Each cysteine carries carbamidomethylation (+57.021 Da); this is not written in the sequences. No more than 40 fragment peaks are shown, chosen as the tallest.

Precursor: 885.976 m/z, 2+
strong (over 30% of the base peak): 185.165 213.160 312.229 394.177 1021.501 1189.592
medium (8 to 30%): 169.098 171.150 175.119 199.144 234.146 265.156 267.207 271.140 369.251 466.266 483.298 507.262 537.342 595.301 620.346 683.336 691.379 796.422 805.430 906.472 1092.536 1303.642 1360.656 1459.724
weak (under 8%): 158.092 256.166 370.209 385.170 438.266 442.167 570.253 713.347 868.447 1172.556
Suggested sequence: VLVVGNPAN(deam)TNALICSK (confident, 99%)
Modifications: deamidation on N9; Molecular formula: C76H131N21O25S; Bonds covered: 14 of 16; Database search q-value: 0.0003; Precursor neutral mass: 1769.937 Da; Order taken from the database: V1-L2, S16-K17
Peak identities:
b2: 213.160
y11: 1189.592
b3: 312.229
y9: 1021.501
a2: 185.165
y3: 394.177
y8: 906.472
y13: 1360.656
y11(2+): 595.301
y4: 507.262
y7: 805.430
y10: 1092.536
internal VGN: 271.140
y5: 620.346
internal LVVG: 369.251
y12: 1303.642
internal VV-CO: 171.150
internal VV: 199.144
y2: 234.146
y6: 691.379
y14: 1459.724
internal PA: 169.098
internal VVG: 256.166
internal PAN(deam)TNA: 570.253
internal VVGN: 370.209
y11-NH3: 1172.556

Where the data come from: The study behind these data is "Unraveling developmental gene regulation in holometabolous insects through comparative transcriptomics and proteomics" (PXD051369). This sample is of Bombyx mori origin. Conditions of this sample: material: whole animal; time: pupa, day 3 post-pupation; stage: pupa. The protease here was trypsin. How were the spectra acquired? On Orbitrap Exploris 480, using HCD.